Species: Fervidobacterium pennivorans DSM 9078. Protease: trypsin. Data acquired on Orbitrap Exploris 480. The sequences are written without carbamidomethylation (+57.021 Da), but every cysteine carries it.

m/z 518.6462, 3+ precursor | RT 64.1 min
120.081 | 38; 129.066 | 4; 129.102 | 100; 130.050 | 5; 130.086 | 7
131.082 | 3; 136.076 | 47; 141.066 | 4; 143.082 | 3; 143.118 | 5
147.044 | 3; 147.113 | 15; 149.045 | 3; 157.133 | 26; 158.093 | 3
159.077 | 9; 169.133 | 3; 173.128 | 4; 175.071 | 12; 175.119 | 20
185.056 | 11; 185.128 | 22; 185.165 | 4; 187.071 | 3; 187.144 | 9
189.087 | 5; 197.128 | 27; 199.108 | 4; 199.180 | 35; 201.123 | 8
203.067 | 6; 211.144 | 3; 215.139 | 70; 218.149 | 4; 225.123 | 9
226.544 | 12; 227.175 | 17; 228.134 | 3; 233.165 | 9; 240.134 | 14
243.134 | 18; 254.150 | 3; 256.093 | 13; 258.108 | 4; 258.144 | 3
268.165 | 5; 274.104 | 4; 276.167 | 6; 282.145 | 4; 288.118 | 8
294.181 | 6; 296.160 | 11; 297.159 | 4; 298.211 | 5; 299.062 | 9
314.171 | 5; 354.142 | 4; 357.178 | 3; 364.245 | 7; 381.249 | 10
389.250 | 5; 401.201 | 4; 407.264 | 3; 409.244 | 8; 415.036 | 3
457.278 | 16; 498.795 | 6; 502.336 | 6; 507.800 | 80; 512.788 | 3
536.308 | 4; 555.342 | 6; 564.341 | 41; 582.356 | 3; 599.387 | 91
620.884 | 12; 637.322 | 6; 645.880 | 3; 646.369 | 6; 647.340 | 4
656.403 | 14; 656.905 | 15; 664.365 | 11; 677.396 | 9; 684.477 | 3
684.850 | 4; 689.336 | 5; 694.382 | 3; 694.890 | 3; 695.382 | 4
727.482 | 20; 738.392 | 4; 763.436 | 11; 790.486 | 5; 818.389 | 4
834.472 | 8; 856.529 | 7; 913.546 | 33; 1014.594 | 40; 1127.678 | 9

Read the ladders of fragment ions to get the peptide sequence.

The uncharged mass of the precursor at m/z 518.6462 (3+) is 1552.917 Da.

y ladder, read from the C-terminal end, beginning with water plus a proton (19.018):
y1 175.119: +156.101 = R
y2 276.167: +101.048 = T
y3 389.250: +113.083 = L/I
y4 502.336: +113.086 = L/I
y5 599.387: +97.051 = P
y6 727.482: +128.095 = K
y7 856.529: +129.047 = a mass that would fit E
y8 913.546: +57.017 = G
y9 1014.594: +101.048 = T
y10 1127.678: +113.084 = L/I
Difference between MH+ and the last y ion: 426.25 = residues left unassigned

The b series goes from the N-terminus, and its starting value is a proton (1.007):
b2 243.134: +242.127 = a gap that could be E + L/I, or K + N
b3 314.171: +71.037 = A

The complement of y 1127.678 lies 113.08 from b 314.171: L/I

So far the sequence reads [242.127 Da]ALLTG[129.047 Da]KPLLTR, with masses in place of the unread parts. Leu and Ile weigh the same, so both are written L.

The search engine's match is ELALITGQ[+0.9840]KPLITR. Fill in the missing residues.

Gap 242.127 -> EL (242.127)
Gap 129.047 -> Q[+0.9840] (129.043)
The peptide's calculated mass is 1552.919 Da.

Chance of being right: 99%
Annotation:
- y5+, 599.387
- y9++, 507.800
- a2+, 215.139
- y10++, 564.341
- y9+, 1014.594
- internal-LI-CO, 199.180
- y8+, 913.546
- internal-LA-CO, 157.133
- internal-LA, 185.128
- y1+, 175.119
- y6+, 727.482
- b2+, 243.134
- internal-LI, 227.175
- y8++, 457.278
- y12++ iso1, 656.905
- y12++, 656.403
- y11++, 620.884
- b3-H2O+, 296.160
- internal-TG, 159.077
- b2-H2O+, 225.123
- y10+, 1127.678
- b4-H2O+, 409.244
- internal-TGQ[+0.9840], 288.118
- y6++, 364.245
- y7+, 856.529
- y9-H2O++, 498.795
- y2+, 276.167
- y10-H2O++, 555.342
- y4+, 502.336
- y3+, 389.250
- b3+, 314.171
- internal-LAL, 298.211
- internal-TG-H2O, 141.066
- internal-ITGQ[+0.9840], 401.201
- y5-NH3+, 582.356
- internal-TG-CO, 131.082
- internal-PL, 211.144
- internal-GQ[+0.9840], 187.071
- y1-NH3+, 158.093
- internal-Q[+0.9840]K, 258.144